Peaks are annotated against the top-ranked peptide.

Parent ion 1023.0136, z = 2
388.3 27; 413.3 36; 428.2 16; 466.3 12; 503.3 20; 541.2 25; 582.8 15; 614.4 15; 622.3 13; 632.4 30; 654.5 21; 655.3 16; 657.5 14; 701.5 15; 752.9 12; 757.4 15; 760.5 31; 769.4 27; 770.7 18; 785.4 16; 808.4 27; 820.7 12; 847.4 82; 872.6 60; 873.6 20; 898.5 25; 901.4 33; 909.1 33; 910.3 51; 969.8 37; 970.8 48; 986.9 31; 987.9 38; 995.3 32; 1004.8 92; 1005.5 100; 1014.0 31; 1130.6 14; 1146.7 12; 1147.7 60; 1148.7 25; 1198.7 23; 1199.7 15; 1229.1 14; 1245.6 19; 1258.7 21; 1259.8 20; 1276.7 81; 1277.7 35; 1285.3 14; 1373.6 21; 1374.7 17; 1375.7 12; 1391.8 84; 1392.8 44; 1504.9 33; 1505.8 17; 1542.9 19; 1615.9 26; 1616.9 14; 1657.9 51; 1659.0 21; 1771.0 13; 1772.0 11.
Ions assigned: 388.3 [y_3] | 503.3 [y_4] | 632.4 [y_5] | 760.5 [y_6] | 847.4 [y_7] | 1147.7 [y_9] | 1276.7 [y_10] | 1391.8 [y_11] | 1504.9 [y_12] | 752.9 [y_12++] | 910.3 [y_14++] | 413.3 [b_3] | 654.5 [b_5] | 769.4 [b_6] | 898.5 [b_7] | 1198.7 [b_9] | 1542.9 [b_12] | 1657.9 [b_13] | 1771.0 [b_14] | 614.4 [y_5-H2O] | 1130.6 [y_9-NH3] | 1258.7 [y_10-H2O] | 1615.9 [y_13-NH3] | 1014.0 [precursor-H2O++] | 1148.7 [y_9 iso1] | 1199.7 [b_9 iso1] | 1259.8 [y_10-H2O iso1] | 1277.7 [y_10 iso1] | 1392.8 [y_11 iso1] | 1505.8 [y_12 iso1] | 1616.9 [y_13-NH3 iso1] | 1659.0 [b_13 iso1] | 1772.0 [b_14 iso1]
Possible peptides:
  ILE[Carbamidomethyl]QIDENWSKEDLQK	60%
  [Carbamidomethyl]-ILEQIDENWSKEDLQK	30%
The peaks do not settle the modification site.
Protein match: SWI/SNF complex subunit SWI3 (SWI3, P32591)
Residues: 519-534
Taxon: Saccharomyces cerevisiae
Measured neutral mass: 2044.013 Da

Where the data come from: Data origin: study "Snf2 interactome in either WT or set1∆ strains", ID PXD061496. This sample is of Saccharomyces cerevisiae origin. Sample details: material: Snf2-GFP affinity purification; extract: GFP nanobody pull-down, in-gel trypsin digest. The protease here was trypsin. Instrument | Orbitrap Fusion. The fragment scans are low resolution (about ±0.5 m/z).